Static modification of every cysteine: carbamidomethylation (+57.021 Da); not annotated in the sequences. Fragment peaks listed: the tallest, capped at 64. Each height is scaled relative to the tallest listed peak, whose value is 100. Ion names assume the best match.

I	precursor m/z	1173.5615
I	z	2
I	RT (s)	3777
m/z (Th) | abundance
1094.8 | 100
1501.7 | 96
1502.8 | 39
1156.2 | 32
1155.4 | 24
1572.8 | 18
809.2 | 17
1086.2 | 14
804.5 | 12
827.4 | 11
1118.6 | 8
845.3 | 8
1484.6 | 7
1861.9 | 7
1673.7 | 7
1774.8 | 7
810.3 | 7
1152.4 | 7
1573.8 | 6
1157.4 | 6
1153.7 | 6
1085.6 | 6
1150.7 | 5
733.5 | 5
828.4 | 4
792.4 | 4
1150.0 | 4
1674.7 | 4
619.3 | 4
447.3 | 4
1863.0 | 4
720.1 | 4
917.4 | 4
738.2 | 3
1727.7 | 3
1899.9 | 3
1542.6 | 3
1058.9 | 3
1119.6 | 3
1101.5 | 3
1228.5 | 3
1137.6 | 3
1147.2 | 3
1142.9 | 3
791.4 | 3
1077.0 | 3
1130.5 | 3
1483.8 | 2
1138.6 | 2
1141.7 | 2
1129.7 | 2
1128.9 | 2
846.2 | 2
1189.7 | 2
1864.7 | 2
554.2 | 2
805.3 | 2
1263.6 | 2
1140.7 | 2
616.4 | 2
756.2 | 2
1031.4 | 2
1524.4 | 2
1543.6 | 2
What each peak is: 447.3 y4, 554.2 b6-H2O, 619.3 y6, 733.5 y7, 756.2 b8-H2O, 804.5 y8, 805.3 y8 M+1, 827.4 b9-H2O, 845.3 b9, 846.2 b9 M+1, 917.4 y9, 1031.4 y10, 1094.8 y22 2+, 1101.5 y11-NH3, 1118.6 y11, 1119.6 y11 M+1, 1189.7 y12, 1228.5 b13, 1483.8 y15-H2O, 1501.7 y15, 1502.8 y15 M+1, 1542.6 b16, 1543.6 b16 M+1, 1572.8 y16, 1573.8 y16 M+1, 1673.7 y17, 1674.7 y17 M+1, 1727.7 b18, 1774.8 y18, 1861.9 y19, 1863.0 y19 M+1, 1899.9 b20
Matches:
1. SAPNDSTTAPTNASNIANTASVNK | 99%
Modifications: none; Elemental formula: C94H156N30O40; Calculated monoisotopic mass: 2345.1095 Da; Precursor error: -0.5 ppm; Share of listed intensity explained: 67%; Cleavages seen: 14 of 23; From protein: ATF/CREB activator 2 (CST6, P40535); Residues: 179-202; Protein's organism: Saccharomyces cerevisiae; Residues the ladder does not order: S1-A2, P3-D5, P10-N12, T19-A20, S21-K24

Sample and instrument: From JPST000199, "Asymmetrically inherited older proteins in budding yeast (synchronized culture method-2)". The material is from Saccharomyces cerevisiae. Experimental condition: run type: fraction series; material: mother cells; time: one synchronized cell cycle from virgin G1 cells; fraction: 10. Enzymatic digestion was performed using trypsin. The mass spectrometer was LTQ Orbitrap. Fragment m/z values are accurate only to about 0.5.